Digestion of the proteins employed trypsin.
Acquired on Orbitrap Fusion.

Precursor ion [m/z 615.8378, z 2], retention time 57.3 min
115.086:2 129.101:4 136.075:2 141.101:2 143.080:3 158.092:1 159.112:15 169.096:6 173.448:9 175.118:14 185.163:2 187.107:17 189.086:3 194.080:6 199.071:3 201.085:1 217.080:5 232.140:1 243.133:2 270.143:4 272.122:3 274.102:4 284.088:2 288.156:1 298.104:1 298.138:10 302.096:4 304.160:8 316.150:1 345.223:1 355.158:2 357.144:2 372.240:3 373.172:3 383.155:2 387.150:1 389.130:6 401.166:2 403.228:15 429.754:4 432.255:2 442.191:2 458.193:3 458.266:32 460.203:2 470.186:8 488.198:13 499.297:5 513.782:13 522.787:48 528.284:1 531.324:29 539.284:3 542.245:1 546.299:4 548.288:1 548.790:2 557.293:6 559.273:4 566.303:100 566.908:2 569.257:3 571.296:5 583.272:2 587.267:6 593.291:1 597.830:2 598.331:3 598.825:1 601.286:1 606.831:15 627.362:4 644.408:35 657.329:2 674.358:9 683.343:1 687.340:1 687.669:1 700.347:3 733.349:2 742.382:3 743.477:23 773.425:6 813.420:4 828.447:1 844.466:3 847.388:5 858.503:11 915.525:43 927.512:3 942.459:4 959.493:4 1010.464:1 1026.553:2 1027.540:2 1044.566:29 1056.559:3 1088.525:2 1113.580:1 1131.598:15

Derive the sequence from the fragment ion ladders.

The 2+ precursor ion, m/z 615.8378, has neutral mass 1229.661 Da.

y series | from C-terminus | start H2O + H+ (19.018):
y1 175.118: +156.100 = R
y2 304.160: +129.042 = E
y3 403.228: +99.068 = V
y4 531.324: +128.096 = K
y5 644.408: +113.084 = L/I
y6 743.477: +99.069 = V
y7 858.503: +115.026 = D
y8 915.525: +57.022 = G
y9 1044.566: +129.041 = E
y10 1131.598: +87.032 = S
Difference between MH+ and the last y ion: 99.07 = V

From a start of one proton (1.007), the b ions read from the N-terminal end:
b2 187.107: +186.100 = a mass that would fit S + V
b3 316.150: +129.043 = E
b4 373.172: +57.022 = G
b5 488.198: +115.026 = D
b6 587.267: +99.069 = V
b7 700.347: +113.080 = L/I
b8 828.447: +128.100 = K
b9 927.512: +99.065 = V
b10 1056.559: +129.047 = E
Subtracting water and the last b ion from MH+: 156.10 = R

The peptide matched here is VSEGDVIKVER; its mass is calculated as 1229.662 Da. These steps cannot tell L from I.

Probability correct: 99%
Annotation:
- y1-NH3, 158.092
- a2, 159.112
- b2-H2O, 169.096
- y1, 175.118
- b2, 187.107
- internal SE-CO, 189.086
- internal SE-H2O, 199.071
- internal SE, 217.080
- internal GDV, 272.122
- internal SEG, 274.102
- internal EGD-H2O, 284.088
- a3, 288.156
- b3-H2O, 298.138
- internal EGD, 302.096
- y2, 304.160
- b3, 316.150
- b4-H2O, 355.158
- y6²⁺, 372.240
- b4, 373.172
- internal SEGD, 389.130
- internal EGDV, 401.166
- y3, 403.228
- y7²⁺, 429.754
- y8²⁺, 458.266
- a5, 460.203
- b5-H2O, 470.186
- b5, 488.198
- y9-H2O²⁺, 513.782
- y9²⁺, 522.787
- y4, 531.324
- y10-H2O²⁺, 557.293
- a6, 559.273
- y10²⁺, 566.303
- b6-H2O, 569.257
- b6, 587.267
- prec-H2O²⁺, 606.831
- y5, 644.408
- b7, 700.347
- y6, 743.477
- b8, 828.447
- y7, 858.503
- y8, 915.525
- b9, 927.512
- y9-H2O, 1026.553
- y9-NH3, 1027.540
- y9, 1044.566
- b10, 1056.559
- y10-H2O, 1113.580
- y10, 1131.598